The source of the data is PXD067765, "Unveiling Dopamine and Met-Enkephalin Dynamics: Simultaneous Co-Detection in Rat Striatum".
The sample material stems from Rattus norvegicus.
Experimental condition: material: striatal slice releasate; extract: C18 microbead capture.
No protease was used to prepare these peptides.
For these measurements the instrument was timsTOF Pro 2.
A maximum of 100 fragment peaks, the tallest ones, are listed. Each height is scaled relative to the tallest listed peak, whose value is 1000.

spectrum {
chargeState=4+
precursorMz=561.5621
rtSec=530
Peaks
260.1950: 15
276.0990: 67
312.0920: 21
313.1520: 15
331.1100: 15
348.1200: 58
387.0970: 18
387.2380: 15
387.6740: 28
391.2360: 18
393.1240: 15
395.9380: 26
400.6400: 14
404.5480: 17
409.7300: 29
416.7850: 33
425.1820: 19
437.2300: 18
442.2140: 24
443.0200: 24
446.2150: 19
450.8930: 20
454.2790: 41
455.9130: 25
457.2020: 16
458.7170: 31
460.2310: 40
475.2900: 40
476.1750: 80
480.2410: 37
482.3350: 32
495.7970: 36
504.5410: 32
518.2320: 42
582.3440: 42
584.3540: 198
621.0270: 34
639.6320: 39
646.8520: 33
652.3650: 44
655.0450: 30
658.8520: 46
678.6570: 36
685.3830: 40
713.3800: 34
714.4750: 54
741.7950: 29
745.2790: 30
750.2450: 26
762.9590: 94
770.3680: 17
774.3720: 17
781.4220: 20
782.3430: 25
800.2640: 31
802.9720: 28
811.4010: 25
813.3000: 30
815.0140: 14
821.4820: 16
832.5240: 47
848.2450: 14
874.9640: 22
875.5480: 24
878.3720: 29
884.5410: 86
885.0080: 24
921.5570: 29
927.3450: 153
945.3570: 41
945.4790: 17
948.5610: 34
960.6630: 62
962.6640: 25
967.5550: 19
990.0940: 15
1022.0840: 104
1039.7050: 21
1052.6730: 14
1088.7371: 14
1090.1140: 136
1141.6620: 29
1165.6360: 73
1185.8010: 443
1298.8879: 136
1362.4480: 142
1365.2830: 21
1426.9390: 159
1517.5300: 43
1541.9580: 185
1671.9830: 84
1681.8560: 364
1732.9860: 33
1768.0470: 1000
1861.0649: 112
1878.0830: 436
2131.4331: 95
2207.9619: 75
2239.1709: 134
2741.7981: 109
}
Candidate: AEM(+15.99)QPEDGALPKKKTKSKLK
Confidence: almost certain
Runners-up: none found
PTMs: oxidation on M3 | Calculated monoisotopic mass: 2242.2355 Da | Explained intensity: 51% | Cleavages seen: 12 of 19 | From protein: A-kinase anchor protein 5 (Akap5, P24587) | Protein's organism: Rattus norvegicus | Measured neutral mass: 2242.219 Da | Order not shown by the fragments: A1-E2, P5-E6, G8-A9, T15-K18, L19-K20
Peak identities: 260.1950 [y2], 416.7850 [y7^2], 960.6630 [y8], 1088.7371 [y9], 1185.8010 [y10], 395.9380 [y10^3], 1298.8879 [y11], 1426.9390 [y13], 1541.9580 [y14], 1768.0470 [y16], 884.5410 [y16^2], 948.5610 [y17^2], 1022.0840 [y18^2], 348.1200 [b3], 476.1750 [b4], 945.3570 [b9], 770.3680 [b14^2], 762.9590 [y14-NH3^2], 875.5480 [y16-H2O^2], 1878.0830 [y17-H2O], 990.0940 [y18-CH4SO^2], 800.2640 [b7-NH3], 927.3450 [b9-H2O], 276.0990 [int. M(+15.99)Q], 482.3350 [int. PKKK]